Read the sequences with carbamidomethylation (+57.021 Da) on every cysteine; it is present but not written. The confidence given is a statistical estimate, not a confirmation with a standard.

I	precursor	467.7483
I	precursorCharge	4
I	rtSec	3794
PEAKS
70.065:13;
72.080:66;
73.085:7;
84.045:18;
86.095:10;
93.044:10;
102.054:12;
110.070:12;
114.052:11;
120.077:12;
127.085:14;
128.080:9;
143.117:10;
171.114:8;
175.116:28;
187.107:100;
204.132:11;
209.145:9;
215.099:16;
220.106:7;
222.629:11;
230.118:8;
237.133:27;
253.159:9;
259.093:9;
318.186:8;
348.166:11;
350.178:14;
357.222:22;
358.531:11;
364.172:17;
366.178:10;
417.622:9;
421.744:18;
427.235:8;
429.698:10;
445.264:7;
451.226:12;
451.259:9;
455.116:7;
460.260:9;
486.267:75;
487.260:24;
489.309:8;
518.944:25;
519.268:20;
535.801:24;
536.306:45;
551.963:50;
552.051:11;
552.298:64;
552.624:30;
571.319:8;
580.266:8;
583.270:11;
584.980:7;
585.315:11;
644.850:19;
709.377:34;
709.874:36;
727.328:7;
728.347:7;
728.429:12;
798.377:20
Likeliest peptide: DVVHEFAVEEIRPTAR
Confidence: 0.99
Modified residues: none
Calculated monoisotopic mass: 1866.9588 Da
Error: +2.8 ppm
Share of listed intensity explained: 69%
Bonds covered: 12 of 15
From protein: Acyl-CoA dehydrogenase (caiA, I3R844)
Species: Haloferax mediterranei
Order taken from the database: I11-R12, P13-A15
Labelled peaks: 175.116: y1 +R | 222.629: y4++ +PTA | 357.222: y6++ +IR | 421.744: y7++ +E | 486.267: y8++ +E | 535.801: y9++ +V | 571.319: y10++ +A | 644.850: y11++ +F | 709.377: y12++ +E | 518.944: y13+++ +H | 551.963: y14+++ +V | 584.980: y15+++ +V | 215.099: b2 +DV | 451.226: b4 +VH | 580.266: b5 +E | 727.328: b6 +F | 364.172: b6++ | 798.377: b7 +A | 427.235: y4-NH3 | 187.107: a2 | 237.133: internal-VH | 259.093: internal-EE | 348.166: internal-VHE-H2O | 366.178: internal-VHE | 70.065: imm P | 72.080: imm V | 84.045: imm E-H2O | 86.095: imm L/I | 102.054: imm E | 110.070: imm H | 120.077: imm F | 552.298: y14+++ isotope | 585.315: y15+++ isotope | 709.874: y12++ isotope

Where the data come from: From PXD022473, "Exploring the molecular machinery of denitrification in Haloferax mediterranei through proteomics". The biological material was derived from Haloferax mediterranei ATCC 33500. Peptides were generated by digestion with trypsin. Precursors were fragmented using CID.